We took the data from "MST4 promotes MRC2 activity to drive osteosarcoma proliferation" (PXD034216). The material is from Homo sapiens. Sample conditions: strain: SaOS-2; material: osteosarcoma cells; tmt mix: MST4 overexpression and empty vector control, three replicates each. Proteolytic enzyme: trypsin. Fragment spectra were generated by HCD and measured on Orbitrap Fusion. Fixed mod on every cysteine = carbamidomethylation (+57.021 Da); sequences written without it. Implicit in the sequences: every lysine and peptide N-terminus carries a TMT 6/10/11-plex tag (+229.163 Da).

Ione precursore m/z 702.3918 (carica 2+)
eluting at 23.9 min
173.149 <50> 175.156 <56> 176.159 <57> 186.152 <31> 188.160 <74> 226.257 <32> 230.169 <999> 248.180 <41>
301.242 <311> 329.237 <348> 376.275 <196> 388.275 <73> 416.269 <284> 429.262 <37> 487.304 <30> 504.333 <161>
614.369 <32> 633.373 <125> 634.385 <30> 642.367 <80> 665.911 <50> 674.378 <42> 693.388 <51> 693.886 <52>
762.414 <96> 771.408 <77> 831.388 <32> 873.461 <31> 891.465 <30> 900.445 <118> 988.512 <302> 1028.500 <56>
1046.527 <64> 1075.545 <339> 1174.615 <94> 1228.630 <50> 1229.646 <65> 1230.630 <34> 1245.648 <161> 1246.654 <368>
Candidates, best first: {"VSPEEEQK": "confident, 99%"}
PTMs: only the fixed ones; Mass error: -1.4 ppm; Share of listed intensity explained: 73%; Bond coverage: 7 of 7; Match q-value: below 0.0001; Protein match: DIS3-like exonuclease 1 (DIS3L, Q8TF46); Species: Homo sapiens; Observed mass: 1402.769 Da
Labelled peaks: {"230.169": "intact tag", "329.237": "b1", "1075.545": "y7", "301.242": "a1", "988.512": "y6", "416.269": "b2", "376.275": "y1", "504.333": "y2", "633.373": "y3", "900.445": "b6", "762.414": "y4", "642.367": "b4", "771.408": "b5", "388.275": "a2", "1028.500": "b7", "693.886": "precursor-18^2 isotope", "693.388": "precursor-18^2", "614.369": "a4", "487.304": "y2-17", "891.465": "y5"}